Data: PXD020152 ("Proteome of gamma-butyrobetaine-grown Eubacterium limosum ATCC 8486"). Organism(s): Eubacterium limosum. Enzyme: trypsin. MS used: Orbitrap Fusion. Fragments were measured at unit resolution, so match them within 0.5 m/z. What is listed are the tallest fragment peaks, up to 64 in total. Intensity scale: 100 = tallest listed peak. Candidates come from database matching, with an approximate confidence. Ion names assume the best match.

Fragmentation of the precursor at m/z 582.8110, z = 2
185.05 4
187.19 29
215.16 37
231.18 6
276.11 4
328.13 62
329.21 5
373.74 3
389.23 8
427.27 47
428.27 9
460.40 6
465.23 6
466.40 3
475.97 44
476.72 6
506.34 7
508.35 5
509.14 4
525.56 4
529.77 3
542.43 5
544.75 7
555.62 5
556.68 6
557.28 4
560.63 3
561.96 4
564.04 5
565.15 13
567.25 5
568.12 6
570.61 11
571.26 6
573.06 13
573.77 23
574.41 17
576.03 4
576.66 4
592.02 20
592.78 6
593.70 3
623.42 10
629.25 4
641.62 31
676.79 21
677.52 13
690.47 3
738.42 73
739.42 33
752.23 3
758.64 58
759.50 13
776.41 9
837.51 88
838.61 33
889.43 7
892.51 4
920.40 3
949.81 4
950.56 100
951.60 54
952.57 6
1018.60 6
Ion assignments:
ion	m/z
y2+ +EK	276.11
y3+ +L	389.23
y4+ +A	460.40
y5+ +Y	623.42
y6+ +D	738.42
y7+ +V	837.51
y8+ +L	950.56
y8++	475.97
b2+ +DV	215.16
b3+ +L	328.13
b4+ +V	427.27
b5+ +D	542.43
b7+ +YA	776.41
b8+ +L	889.43
b9+ +E	1018.60
a2+	187.19
parent-H2O++	573.77
b4+ isotope	428.27
y6+ isotope	739.42
y7+ isotope	838.61
y8+ isotope	951.60
Interpretation: DVLVDYALEK 99%
PTMs: none
Formula: C53H85N11O18
Calculated monoisotopic mass: 1163.6074 Da
Precursor error: +0.0 ppm
Share of listed intensity explained: 65%
Protein: Arginine--tRNA ligase (argS, A0AAC9QSX0)
Precursor neutral mass: 1163.607 Da
Order not shown by the fragments: D1-V2